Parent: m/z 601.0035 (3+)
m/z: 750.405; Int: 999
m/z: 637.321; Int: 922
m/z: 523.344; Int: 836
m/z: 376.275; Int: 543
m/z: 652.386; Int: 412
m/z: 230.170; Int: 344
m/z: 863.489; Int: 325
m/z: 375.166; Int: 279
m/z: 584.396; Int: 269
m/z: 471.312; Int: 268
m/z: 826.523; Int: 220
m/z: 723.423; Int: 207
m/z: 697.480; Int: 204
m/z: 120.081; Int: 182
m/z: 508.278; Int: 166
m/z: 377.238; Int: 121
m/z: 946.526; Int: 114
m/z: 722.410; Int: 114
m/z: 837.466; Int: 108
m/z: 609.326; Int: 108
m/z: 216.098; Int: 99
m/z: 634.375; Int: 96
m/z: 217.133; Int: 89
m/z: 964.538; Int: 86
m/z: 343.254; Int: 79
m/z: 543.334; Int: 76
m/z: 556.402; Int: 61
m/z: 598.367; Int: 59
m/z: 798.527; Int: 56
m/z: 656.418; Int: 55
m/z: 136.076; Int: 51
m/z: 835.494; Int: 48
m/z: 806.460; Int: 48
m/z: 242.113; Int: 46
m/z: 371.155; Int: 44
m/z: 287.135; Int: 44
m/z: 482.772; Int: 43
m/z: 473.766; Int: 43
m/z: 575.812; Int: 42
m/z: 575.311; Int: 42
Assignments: 120.081 -> immonium F, 216.098 -> int(TN), 230.170 -> tag ion, 287.135 -> int(TNA), 376.275 -> y1, 377.238 -> b1, 508.278 -> b2, 523.344 -> y2, 609.326 -> a3, 634.375 -> y3-H2O, 637.321 -> b3, 652.386 -> y3, 722.410 -> a4, 723.423 -> y4, 750.405 -> b4, 835.494 -> a5, 837.466 -> y5, 863.489 -> b5, 946.526 -> b6-H2O, 964.538 -> b6
Proposed sequence: [+229.1629]-FMELLTNAEFK[+229.1629] (almost certain)
Elemental formula: C78[13C]8H135N15[15N]2O22S
Intensity explained: 74%
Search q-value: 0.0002
Protein match: LanC-like protein 3 homolog (CG2061, Q9Y0Y7)
Protein's organism: Drosophila melanogaster
Precursor neutral mass: 1799.989 Da

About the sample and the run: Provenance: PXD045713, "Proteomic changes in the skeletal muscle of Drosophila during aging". The sample is from Drosophila melanogaster. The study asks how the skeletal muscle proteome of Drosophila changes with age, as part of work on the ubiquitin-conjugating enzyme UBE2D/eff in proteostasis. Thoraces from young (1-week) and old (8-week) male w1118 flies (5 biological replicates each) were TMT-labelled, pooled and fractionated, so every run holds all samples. Experimental condition: run type: fraction series; strain: w1118; material: thorax (skeletal muscle), male; mixed conditions: age 1 week and 8 weeks; fraction: 11. Digest: trypsin. MS/MS on Orbitrap Fusion, fragmentation by HCD.